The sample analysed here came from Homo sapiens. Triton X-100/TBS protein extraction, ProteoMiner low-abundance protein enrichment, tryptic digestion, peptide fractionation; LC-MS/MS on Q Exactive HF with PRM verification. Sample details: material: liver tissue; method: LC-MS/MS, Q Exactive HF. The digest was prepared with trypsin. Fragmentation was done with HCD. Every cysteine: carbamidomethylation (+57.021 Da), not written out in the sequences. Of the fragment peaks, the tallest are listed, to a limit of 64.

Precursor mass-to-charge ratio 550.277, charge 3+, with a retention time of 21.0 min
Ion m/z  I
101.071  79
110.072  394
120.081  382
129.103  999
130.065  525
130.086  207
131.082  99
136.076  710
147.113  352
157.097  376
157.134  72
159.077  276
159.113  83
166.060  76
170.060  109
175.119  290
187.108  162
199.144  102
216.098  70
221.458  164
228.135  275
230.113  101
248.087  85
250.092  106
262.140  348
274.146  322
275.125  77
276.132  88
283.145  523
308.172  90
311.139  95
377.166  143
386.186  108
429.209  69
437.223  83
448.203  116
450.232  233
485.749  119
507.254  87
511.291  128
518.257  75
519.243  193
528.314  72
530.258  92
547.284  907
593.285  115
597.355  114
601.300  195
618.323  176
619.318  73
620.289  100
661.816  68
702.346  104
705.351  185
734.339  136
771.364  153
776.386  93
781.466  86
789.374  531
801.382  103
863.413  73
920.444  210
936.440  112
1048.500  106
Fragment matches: y1 at 175.119, y4 at 450.232, y5 at 547.284, y5(2+) at 274.146, y6 at 618.323, y7 at 705.351, y8 at 776.386, y10 at 920.444, y11 at 1048.500, y12(2+) at 593.285, y13(2+) at 661.816, b1 at 157.097, b2 at 228.135, b8(2+) at 437.223, y5-NH3 at 530.258, y6-NH3 at 601.300, y14-H2O(2+) at 702.346, b10-H2O(2+) at 507.254, a1 at 129.103, internal SA-CO at 131.082, internal SA at 159.077, internal GSA at 216.098, internal ASA at 230.113, internal HH at 275.125, internal AVH at 308.172, Imm-Q at 101.071, Imm-H at 110.072
Plausible peptides:
  [+43.0058]-LAVHHQGSASAPSTSR 99%
Modified residues: carbamylation on the N-terminus; Molecular formula: C67H109N25O24; Calculated mass: 1647.8077 Da; Intensity explained: 48%; Cleavages seen: 12 of 15; From protein: Mitochondrial glutamate carrier 2 (SLC25A18, Q9H1K4)